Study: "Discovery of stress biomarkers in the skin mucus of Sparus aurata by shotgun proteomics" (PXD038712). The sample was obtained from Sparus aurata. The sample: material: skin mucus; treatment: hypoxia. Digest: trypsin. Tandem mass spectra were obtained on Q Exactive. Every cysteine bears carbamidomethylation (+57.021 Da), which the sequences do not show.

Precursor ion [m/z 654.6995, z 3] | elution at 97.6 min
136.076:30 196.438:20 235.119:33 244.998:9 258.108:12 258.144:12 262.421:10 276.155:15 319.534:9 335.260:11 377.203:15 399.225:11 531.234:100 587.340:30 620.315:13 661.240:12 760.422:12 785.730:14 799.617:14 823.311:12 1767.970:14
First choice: CRVDPHTGLLLLPITEK, probability 90%
PTMs: only the fixed ones | Matched intensity: 50% | Bonds covered: 4 of 16 | Order not fixed by the main ion series: C1-D4, P5-L12, P13-I14, E16-K17
Peak annotations:
136.076 30 ?
196.438 20 ?
235.119 33 int(PH)
244.998 9 ?
258.108 12 ?
258.144 12 y2-H2O
262.421 10 ?
276.155 15 y2
319.534 9 ?
335.260 11 ?
377.203 15 y3
399.225 11 ?
531.234 100 b4
587.340 30 y5
620.315 13 ?
661.240 12 ?
760.422 12 ?
785.730 14 ?
799.617 14 ?
823.311 12 ?
1767.970 14 ?